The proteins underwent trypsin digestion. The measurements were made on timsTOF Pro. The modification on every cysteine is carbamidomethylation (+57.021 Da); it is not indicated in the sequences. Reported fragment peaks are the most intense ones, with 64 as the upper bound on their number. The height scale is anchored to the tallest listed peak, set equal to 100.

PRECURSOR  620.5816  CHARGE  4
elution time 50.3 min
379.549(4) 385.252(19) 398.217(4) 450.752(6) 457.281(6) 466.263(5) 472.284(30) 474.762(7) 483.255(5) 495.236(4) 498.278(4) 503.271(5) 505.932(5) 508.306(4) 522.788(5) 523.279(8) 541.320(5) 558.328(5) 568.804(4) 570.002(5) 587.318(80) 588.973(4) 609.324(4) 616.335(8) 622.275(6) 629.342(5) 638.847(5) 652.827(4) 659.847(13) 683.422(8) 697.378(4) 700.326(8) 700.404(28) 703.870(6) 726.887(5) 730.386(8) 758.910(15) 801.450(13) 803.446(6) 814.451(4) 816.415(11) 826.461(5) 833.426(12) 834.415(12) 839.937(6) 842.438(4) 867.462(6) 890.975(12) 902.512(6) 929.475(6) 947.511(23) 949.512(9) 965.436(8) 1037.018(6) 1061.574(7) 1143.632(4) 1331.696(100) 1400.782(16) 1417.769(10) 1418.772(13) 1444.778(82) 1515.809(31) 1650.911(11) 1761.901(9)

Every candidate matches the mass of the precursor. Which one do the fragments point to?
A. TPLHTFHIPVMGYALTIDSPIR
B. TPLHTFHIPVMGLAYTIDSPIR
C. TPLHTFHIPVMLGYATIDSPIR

Chosen: B (TPLHTFHIPVMGLAYTIDSPIR). The counts of b and y ions that match are 12 for A, 14 for B and 12 for C.

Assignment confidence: high
Peak annotations: 385.252 y3, 398.217 int FHI, 472.284 y4, 498.278 int PVMGL, 522.788 b9++, 587.318 y5, 616.335 precursor-NH3++++, 659.847 y12-H2O++, 697.378 b6, 700.404 y6, 801.450 y7, 814.451 y15-H2O++, 816.415 b7-H2O, 834.415 b7, 839.937 b15++, 947.511 b8, 1143.632 b10, 1331.696 b12, 1417.769 y13-H2O, 1418.772 y13-H2O isotope, 1444.778 b13, 1515.809 b14, 1761.901 b16-H2O